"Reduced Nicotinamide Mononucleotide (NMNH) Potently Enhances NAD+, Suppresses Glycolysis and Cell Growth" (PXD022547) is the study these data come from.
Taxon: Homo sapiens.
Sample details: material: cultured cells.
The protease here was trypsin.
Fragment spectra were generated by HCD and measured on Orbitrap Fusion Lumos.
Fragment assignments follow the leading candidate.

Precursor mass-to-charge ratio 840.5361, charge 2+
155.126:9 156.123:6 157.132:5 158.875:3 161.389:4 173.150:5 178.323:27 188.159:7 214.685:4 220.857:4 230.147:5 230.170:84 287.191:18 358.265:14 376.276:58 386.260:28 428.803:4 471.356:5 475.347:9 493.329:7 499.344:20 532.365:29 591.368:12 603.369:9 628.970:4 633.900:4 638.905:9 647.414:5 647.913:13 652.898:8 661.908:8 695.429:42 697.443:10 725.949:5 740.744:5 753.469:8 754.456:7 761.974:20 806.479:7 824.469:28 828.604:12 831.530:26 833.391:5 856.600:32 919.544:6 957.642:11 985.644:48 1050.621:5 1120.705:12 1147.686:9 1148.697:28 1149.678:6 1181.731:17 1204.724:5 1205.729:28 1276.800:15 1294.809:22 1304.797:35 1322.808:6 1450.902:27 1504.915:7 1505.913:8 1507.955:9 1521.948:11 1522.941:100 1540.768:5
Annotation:
cleaved tag 230.170
y1 376.276
b5 985.644
y4 695.429
b8 1304.797
b4 856.600
y3 532.365
b6 1148.697
b7 1205.729
b2 386.260
y5 824.469
parent-H2O++ 831.530
y7 1294.809
b3 499.344
b1 287.191
y6 1181.731
y7-H2O 1276.800
a2 358.265
y7++ 647.913
y6++ 591.368
a4 828.604
a6 1120.705
y8++ 697.443
y7-H2O++ 638.905
y2 475.347
b7++ 603.369
b8++ 652.898
b5++ 493.329
b4++ 428.803
Ranked matches:
- (tmt)-GVLK(tmt)EYGVK(tmt) (0.99)
Molecular formula: C70[13C]12H137N14[15N]3O19
Theoretical neutral mass: 1679.0590 Da
Matched intensity: 64%
Bonds covered: 8 of 8
Protein's organism: Homo sapiens
Measured neutral mass: 1679.058 Da